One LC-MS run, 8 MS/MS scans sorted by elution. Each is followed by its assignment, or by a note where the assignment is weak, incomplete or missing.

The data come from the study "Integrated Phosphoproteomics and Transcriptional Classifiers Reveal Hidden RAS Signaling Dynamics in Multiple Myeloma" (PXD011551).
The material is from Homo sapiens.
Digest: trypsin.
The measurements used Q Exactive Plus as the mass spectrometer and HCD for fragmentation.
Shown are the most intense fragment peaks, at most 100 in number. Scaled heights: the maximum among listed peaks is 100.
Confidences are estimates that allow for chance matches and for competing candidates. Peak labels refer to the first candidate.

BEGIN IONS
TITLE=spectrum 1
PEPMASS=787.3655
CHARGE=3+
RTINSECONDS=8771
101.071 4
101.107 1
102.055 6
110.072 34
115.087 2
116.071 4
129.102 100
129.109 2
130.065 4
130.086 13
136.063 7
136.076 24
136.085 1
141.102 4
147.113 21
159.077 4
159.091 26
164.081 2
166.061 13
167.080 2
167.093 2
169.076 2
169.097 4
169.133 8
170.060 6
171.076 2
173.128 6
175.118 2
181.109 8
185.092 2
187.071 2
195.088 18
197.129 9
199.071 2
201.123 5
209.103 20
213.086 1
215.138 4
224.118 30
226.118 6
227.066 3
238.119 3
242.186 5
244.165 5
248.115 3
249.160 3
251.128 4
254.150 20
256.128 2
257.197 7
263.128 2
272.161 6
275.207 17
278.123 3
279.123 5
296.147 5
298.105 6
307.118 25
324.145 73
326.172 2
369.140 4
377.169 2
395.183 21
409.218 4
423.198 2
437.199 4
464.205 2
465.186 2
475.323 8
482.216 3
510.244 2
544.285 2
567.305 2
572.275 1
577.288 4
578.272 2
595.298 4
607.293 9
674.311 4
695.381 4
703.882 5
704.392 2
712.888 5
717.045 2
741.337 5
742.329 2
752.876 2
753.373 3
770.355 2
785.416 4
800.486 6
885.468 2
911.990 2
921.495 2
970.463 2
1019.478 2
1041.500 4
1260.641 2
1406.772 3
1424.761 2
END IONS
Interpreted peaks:
- 101.107: imm. K
- 102.055: imm. E
- 110.072: imm. H
- 129.102: y1-H2O+
- 130.086: y1-NH3+
- 136.076: imm. Y
- 147.113: y1+
- 159.091: imm. W
- 238.119: internal PAS-H2O
- 254.150: internal ASL-H2O
- 256.128: internal PAS
- 257.197: y2-H2O+
- 272.161: internal ASL
- 275.207: y2+
- 296.147: a2+
- 324.145: b2+
- 326.172: internal PVE
- 377.169: b3-H2O+
- 395.183: b3+
- 409.218: internal HASL
- 464.205: b4-H2O+
- 475.323: y4+
- 482.216: b4+
- 567.305: a5+
- 577.288: b5-H2O+
- 595.298: b5+
- 674.311: y11++
- 752.876: y14-H3PO4++
- 753.373: y14-H3PO4++ M+1
- 800.486: y7+
Best candidate: WHASLYPASGRS(ph)S(ph)PVESLKK, 0.75; else WHASLYPAS(ph)GRSS(ph)PVESLKK, 0.15; else WHASLYPAS(ph)GRS(ph)SPVESLKK, 0.05
The fragments leave the site open.
Measured neutral mass: 2359.075 Da

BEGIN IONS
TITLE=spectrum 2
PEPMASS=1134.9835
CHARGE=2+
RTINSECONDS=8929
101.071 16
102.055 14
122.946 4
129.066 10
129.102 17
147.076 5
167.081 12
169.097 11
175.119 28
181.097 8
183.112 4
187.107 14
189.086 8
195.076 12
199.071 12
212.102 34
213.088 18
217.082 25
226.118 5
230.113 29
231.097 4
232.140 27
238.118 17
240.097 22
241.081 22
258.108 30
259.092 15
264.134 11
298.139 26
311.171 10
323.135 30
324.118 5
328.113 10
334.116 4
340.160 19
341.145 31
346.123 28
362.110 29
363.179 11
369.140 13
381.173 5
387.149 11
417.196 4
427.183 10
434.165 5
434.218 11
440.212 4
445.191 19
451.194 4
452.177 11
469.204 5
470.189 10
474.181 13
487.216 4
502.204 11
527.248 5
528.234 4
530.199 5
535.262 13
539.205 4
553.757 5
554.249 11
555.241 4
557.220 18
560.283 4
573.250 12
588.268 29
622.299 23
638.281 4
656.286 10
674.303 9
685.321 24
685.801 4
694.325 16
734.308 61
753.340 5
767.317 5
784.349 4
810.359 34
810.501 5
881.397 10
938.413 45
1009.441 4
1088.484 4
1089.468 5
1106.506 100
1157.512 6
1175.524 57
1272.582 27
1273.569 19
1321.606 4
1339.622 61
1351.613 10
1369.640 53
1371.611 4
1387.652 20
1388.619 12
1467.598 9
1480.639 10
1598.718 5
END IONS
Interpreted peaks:
- 101.071: imm. Q
- 102.055: imm. E
- 129.066: internal AG
- 169.097: b2-H2O+
- 175.119: y1+
- 187.107: b2+
- 189.086: internal ST
- 199.071: internal SE-H2O
- 212.102: internal QT-H2O
- 217.082: internal SE
- 226.118: internal QP
- 230.113: internal QT
- 231.097: internal EE-CO
- 232.140: y2+
- 240.097: internal EQ-H2O
- 241.081: internal EE-H2O
- 258.108: internal EQ
- 259.092: internal EE
- 298.139: b3-H2O+
- 328.113: internal SEE-H2O
- 346.123: internal SEE
- 362.110: internal PPS(ph)
- 363.179: y3+
- 369.140: internal EEQ-H2O
- 387.149: internal EEQ
- 417.196: y4-NH3+
- 427.183: b4-H2O+
- 434.218: y4+
- 445.191: b4+
- 474.181: internal SEEQ
- 487.216: internal EQTQ
- 530.199: internal PPS(ph)PA
- 535.262: y5+
- 553.757: y12++
- 555.241: b5-H2O+
- 573.250: b5+
- 588.268: y13-H3PO4++
- 622.299: y6+
- 656.286: b6-H2O+
- 674.303: b6+
- 685.321: y15-H3PO4++
- 734.308: y15++
- 753.340: y7+
- 784.349: b7-H2O+
- 810.359: y8+
- 881.397: y9+
- 938.413: y10+
- 1088.484: y12-H2O+
- 1089.468: y12-NH3+
- 1106.506: y12+
- 1175.524: y13-H3PO4+
- 1272.582: y14-H3PO4+
- 1369.640: y15-H3PO4+
- 1467.598: y15+
Best candidate: VSEEQTQPPS(ph)PAGAGMSTAMGR, 0.99
Modified residues: phosphorylation on S10
Measured neutral mass: 2267.952 Da

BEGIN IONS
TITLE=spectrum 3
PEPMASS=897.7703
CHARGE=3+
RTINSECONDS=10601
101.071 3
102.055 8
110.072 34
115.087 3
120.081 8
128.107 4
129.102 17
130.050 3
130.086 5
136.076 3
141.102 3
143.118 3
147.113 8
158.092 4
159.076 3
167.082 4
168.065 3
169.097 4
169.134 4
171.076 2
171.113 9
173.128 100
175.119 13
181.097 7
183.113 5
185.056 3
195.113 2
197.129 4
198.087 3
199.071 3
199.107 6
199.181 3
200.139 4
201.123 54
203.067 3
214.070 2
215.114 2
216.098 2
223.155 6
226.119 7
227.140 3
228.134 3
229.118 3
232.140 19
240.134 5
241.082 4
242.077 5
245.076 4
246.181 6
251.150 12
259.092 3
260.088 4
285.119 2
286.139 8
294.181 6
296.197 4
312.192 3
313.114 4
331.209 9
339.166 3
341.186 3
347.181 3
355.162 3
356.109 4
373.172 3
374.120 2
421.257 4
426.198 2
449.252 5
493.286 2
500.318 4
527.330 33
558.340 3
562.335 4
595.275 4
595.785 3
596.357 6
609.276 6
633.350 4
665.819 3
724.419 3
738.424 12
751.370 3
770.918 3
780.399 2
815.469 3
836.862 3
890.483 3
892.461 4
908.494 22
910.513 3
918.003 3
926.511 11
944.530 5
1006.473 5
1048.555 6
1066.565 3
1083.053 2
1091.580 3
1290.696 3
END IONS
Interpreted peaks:
- 101.071: imm. Q
- 110.072: imm. H
- 141.102: internal AP-CO
- 143.118: internal LG-CO
- 158.092: y1-NH3+
- 159.076: internal SA
- 169.097: internal AP
- 169.134: internal PV-CO
- 171.113: internal LG
- 173.128: a2+
- 175.119: y1+
- 181.097: internal PT-H2O
- 183.113: b2-H2O+
- 185.056: internal DS-H2O
- 197.129: internal PV
- 198.087: internal SQ-H2O
- 199.107: internal PT
- 200.139: internal LN-CO
- 201.123: b2+
- 203.067: internal DS
- 215.114: y2-NH3+
- 216.098: internal SQ
- 223.155: internal LH-CO
- 228.134: internal LN
- 232.140: y2+
- 242.077: internal GDS-H2O
- 251.150: internal LH
- 260.088: internal GDS
- 286.139: internal LGD
- 294.181: internal PTL-H2O
- 296.197: b3-H2O+
- 312.192: internal PTL
- 331.209: y3+
- 373.172: internal LGDS
- 449.252: internal PTLH
- 493.286: internal HLNK
- 527.330: y5+
- 562.335: internal PTLHL
- 596.357: y6-H3PO4+
- 908.494: y9-H3PO4+
- 1006.473: y9+
Best candidate: SLLGDSAPTLHLNKGT(ph)PSQS(ph)PVVGR, 0.35; else S(ph)LLGDSAPTLHLNKGTPSQS(ph)PVVGR, 0.20; else SLLGDS(ph)APTLHLNKGTPSQS(ph)PVVGR, 0.20; else SLLGDSAPT(ph)LHLNKGTPSQS(ph)PVVGR, 0.10
The fragments leave the site open.
Measured neutral mass: 2690.289 Da

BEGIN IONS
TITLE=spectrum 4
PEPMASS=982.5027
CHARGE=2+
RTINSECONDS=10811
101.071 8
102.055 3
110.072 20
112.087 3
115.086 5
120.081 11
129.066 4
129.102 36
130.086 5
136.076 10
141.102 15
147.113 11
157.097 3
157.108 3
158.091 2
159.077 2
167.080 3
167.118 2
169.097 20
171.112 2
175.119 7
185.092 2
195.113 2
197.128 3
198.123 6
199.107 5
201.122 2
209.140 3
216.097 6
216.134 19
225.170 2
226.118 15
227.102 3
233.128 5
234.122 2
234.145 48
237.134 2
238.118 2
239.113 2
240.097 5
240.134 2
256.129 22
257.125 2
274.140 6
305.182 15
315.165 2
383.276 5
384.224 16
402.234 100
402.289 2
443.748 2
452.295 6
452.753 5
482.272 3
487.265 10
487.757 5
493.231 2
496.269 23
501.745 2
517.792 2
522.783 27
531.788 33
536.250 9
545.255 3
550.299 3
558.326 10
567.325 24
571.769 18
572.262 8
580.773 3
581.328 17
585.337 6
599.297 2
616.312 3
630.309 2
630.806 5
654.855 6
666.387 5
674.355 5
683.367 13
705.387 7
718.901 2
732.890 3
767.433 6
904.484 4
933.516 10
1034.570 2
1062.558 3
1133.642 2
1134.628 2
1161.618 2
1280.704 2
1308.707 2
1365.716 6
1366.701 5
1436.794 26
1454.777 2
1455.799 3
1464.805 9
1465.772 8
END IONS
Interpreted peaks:
- 110.072: imm. H
- 112.087: imm. R-NH3
- 120.081: imm. F
- 129.102: y1-H2O+
- 130.086: y1-NH3+
- 141.102: internal PA-CO
- 147.113: y1+
- 157.097: internal GV
- 159.077: internal SA
- 169.097: internal PA
- 171.112: internal AV
- 197.128: internal VP
- 201.122: internal VT
- 216.134: y2-H2O+
- 234.145: y2+
- 238.118: internal PAS-H2O
- 239.113: internal TH
- 256.129: internal PAS
- 305.182: y3+
- 383.276: b3+
- 384.224: y4-H2O+
- 402.234: y4+
- 452.295: b4-H3PO4+
- 496.269: b9-H3PO4++
- 531.788: b10-H3PO4++
- 536.250: b9-H2O++
- 545.255: b9++
- 550.299: y11++
- 558.326: y6+
- 567.325: b5-H3PO4+
- 571.769: b10-H2O++
- 572.262: b10-NH3++
- 580.773: b10++
- 581.328: b11-H3PO4++
- 630.309: b11++
- 654.855: b12-H3PO4++
- 666.387: b6-H3PO4+
- 683.367: b13-H3PO4++
- 705.387: y7+
- 732.890: b14-H3PO4++
- 767.433: b7-H3PO4+
- 904.484: b8-H3PO4+
- 933.516: p-H3PO4++
- 1062.558: b10-H3PO4+
- 1161.618: b11-H3PO4+
- 1308.707: b12-H3PO4+
- 1365.716: b13-H3PO4+
- 1464.805: b14-H3PO4+
Best candidate: RILS(ph)DVTHSAVFGVPASK, 0.60; else RILSDVT(ph)HSAVFGVPASK, 0.35
The fragments leave the site open.
Measured neutral mass: 1962.991 Da

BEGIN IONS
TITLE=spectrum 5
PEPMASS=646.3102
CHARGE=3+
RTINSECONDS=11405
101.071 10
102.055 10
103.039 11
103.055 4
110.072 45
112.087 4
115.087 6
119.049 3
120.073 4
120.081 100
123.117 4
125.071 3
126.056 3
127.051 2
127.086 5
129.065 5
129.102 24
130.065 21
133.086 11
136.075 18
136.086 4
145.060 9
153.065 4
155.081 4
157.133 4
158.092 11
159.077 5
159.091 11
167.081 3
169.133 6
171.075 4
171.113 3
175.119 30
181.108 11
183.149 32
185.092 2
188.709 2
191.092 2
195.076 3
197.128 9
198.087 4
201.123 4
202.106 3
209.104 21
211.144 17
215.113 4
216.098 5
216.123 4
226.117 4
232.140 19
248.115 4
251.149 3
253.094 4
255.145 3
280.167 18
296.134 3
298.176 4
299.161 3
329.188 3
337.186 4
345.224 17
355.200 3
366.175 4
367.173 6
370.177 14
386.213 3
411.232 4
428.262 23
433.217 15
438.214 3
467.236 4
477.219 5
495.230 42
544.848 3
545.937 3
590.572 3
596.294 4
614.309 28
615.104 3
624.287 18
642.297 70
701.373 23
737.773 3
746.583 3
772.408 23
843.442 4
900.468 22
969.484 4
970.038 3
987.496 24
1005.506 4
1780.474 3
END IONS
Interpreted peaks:
- 101.071: internal AG-CO
- 110.072: imm. H
- 112.087: imm. R-NH3
- 120.081: imm. F
- 127.051: internal SG-H2O
- 129.065: internal AG
- 145.060: internal SG
- 158.092: y1-NH3+
- 159.077: internal AS
- 159.091: imm. W
- 171.113: internal LG
- 175.119: y1+
- 181.108: a2+
- 183.149: internal PL-CO
- 191.092: b2-H2O+
- 198.087: internal SGA-H2O
- 201.123: internal LS
- 209.104: b2+
- 211.144: internal PL
- 215.113: y2-NH3+
- 216.098: internal SGA
- 232.140: y2+
- 248.115: b6++
- 280.167: internal PLS-H2O
- 296.134: b3+
- 298.176: internal PLS
- 345.224: y3+
- 355.200: internal PLSG
- 367.173: b4+
- 370.177: b8++
- 428.262: y4-H3PO4+
- 438.214: b5+
- 467.236: a6+
- 477.219: b6-H2O+
- 495.230: b6+
- 624.287: b7-H2O+
- 642.297: b7+
- 701.373: y6-H3PO4+
- 772.408: y7-H3PO4+
- 843.442: y8-H3PO4+
- 900.468: y9-H3PO4+
- 987.496: y10-H3PO4+
Best candidate: HASAAGFPLSGAASWT(ph)LGR, 0.65; else HASAAGFPLSGAAS(ph)WTLGR, 0.35
The fragments leave the site open.
Measured neutral mass: 1935.909 Da

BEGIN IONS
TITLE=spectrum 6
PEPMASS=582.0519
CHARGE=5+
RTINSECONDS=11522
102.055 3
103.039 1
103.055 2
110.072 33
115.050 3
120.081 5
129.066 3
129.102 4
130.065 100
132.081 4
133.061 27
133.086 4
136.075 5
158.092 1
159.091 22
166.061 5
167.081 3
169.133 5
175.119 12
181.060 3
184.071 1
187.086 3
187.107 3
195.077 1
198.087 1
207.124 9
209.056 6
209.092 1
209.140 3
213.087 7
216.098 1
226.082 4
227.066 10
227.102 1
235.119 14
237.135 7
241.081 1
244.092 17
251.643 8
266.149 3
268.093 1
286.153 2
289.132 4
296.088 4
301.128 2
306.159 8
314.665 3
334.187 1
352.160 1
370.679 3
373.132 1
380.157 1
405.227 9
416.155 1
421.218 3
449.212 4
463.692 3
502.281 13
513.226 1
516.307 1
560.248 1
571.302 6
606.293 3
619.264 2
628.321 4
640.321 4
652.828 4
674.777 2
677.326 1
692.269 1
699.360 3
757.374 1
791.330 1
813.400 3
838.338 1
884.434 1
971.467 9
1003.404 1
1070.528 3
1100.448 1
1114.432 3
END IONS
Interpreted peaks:
- 102.055: imm. E
- 110.072: imm. H
- 120.081: imm. F
- 136.075: imm. Y
- 158.092: y1-NH3+
- 159.091: imm. W
- 175.119: y1+
- 216.098: a2+
- 226.082: b2-H2O+
- 227.066: b2-NH3+
- 244.092: b2+
- 251.643: y4++
- 286.153: y5-H3PO4++
- 289.132: y2-NH3+
- 306.159: y2+
- 334.187: internal PHV
- 352.160: internal DVH
- 373.132: b3+
- 405.227: y3+
- 416.155: internal HYD
- 421.218: internal PHVS
- 449.212: internal PDVH
- 502.281: y4+
- 571.302: y5-H3PO4+
- 757.374: y6-H3PO4+
- 838.338: y6-NH3+
Best candidate: DQEPDVHYDFEPHVSANAWS(ph)PVMR, 0.90
Modified residues: phosphorylation on S20
Measured neutral mass: 2905.223 Da

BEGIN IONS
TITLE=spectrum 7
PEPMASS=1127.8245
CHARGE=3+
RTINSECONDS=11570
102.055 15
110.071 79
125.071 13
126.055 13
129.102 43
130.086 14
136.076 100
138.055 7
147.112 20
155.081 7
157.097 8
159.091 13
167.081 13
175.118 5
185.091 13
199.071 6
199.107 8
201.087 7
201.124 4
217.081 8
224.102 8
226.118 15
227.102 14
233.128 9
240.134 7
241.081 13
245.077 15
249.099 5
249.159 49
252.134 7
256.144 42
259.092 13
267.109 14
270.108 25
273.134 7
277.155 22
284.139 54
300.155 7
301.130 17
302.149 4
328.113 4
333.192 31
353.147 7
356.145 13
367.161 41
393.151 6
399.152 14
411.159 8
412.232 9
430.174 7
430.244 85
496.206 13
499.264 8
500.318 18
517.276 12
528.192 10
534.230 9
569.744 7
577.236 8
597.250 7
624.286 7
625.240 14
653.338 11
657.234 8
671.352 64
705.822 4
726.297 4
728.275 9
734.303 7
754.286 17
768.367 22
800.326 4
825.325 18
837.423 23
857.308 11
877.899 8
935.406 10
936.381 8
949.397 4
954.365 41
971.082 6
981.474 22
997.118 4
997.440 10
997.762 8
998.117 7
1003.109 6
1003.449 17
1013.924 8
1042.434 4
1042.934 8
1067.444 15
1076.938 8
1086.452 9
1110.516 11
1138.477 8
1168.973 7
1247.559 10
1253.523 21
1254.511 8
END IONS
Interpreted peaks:
- 102.055: imm. E
- 110.071: imm. H
- 129.102: y1-H2O+
- 130.086: y1-NH3+
- 136.076: imm. Y
- 147.112: y1+
- 159.091: imm. W
- 249.159: a2+
- 252.134: internal PPG
- 270.108: internal PGD
- 277.155: b2+
- 300.155: internal LAD
- 333.192: y2+
- 367.161: internal PPGD
- 399.152: internal PGDE
- 411.159: internal HEGS
- 412.232: y3-H2O+
- 430.174: internal YHE
- 430.244: y3+
- 496.206: internal PPGDE
- 499.264: y4-H2O+
- 517.276: y4+
- 528.192: internal PGDEE
- 653.338: y6-H2O+
- 657.234: internal PGDEEE
- 671.352: y6+
- 705.822: y13-H3PO4++
- 837.423: y8-H3PO4+
- 935.406: y8+
- 981.474: y10-H3PO4+
- 1110.516: y11-H3PO4+
Best candidate: LYPPGDEEEAELADSSGLYHEGSPS(ph)PGSPWK, 0.85
Modified residues: phosphorylation on S25
Measured neutral mass: 3380.452 Da

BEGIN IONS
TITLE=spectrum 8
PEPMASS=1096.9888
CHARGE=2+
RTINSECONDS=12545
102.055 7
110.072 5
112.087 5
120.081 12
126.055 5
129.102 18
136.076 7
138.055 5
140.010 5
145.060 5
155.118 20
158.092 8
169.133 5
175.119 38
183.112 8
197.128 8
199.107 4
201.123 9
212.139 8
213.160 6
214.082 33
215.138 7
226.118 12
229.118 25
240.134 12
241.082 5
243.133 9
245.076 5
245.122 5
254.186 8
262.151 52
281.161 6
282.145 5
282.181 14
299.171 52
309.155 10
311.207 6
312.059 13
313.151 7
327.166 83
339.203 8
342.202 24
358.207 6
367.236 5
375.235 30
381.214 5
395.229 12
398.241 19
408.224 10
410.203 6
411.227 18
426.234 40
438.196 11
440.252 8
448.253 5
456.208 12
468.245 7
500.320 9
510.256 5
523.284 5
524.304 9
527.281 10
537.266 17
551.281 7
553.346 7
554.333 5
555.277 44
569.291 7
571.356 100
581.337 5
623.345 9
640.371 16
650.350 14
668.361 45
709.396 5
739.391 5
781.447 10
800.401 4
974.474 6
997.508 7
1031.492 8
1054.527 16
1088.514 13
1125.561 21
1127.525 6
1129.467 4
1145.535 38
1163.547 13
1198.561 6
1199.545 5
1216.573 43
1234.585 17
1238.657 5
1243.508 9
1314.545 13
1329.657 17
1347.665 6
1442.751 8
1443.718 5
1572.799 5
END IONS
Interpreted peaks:
- 102.055: imm. E
- 112.087: imm. R-NH3
- 145.060: b2+
- 158.092: y1-NH3+
- 169.133: internal PV-CO
- 175.119: y1+
- 183.112: internal LS-H2O
- 197.128: internal PV
- 201.123: internal LS
- 213.160: internal IV
- 214.082: b3-H3PO4+
- 215.138: internal EL-CO
- 229.118: internal VE
- 243.133: internal EL
- 245.122: y2-NH3+
- 262.151: y2+
- 299.171: internal IAGG
- 312.059: b3+
- 327.166: b4-H3PO4+
- 342.202: internal IVE
- 358.207: y3-NH3+
- 375.235: y3+
- 426.234: b5-H3PO4+
- 553.346: y5-H2O+
- 554.333: y5-NH3+
- 555.277: b6-H3PO4+
- 571.356: y5+
- 640.371: y6-H3PO4+
- 668.361: b7-H3PO4+
- 781.447: b8-H3PO4+
- 800.401: y7-H3PO4+
- 974.474: y9-H3PO4+
- 1031.492: y10-H3PO4+
- 1088.514: y11-H3PO4+
- 1129.467: y10+
- 1145.535: y12-H3PO4+
- 1216.573: y13-H3PO4+
- 1243.508: y12+
- 1314.545: y13+
- 1329.657: y14-H3PO4+
- 1442.751: y15-H3PO4+
Best candidate: SGS(ph)IVELIAGGGSSC(cam)S(ph)PVLSR, 0.80; else S(ph)GSIVELIAGGGSSC(cam)S(ph)PVLSR, 0.20
The fragments leave the site open.
Measured neutral mass: 2191.963 Da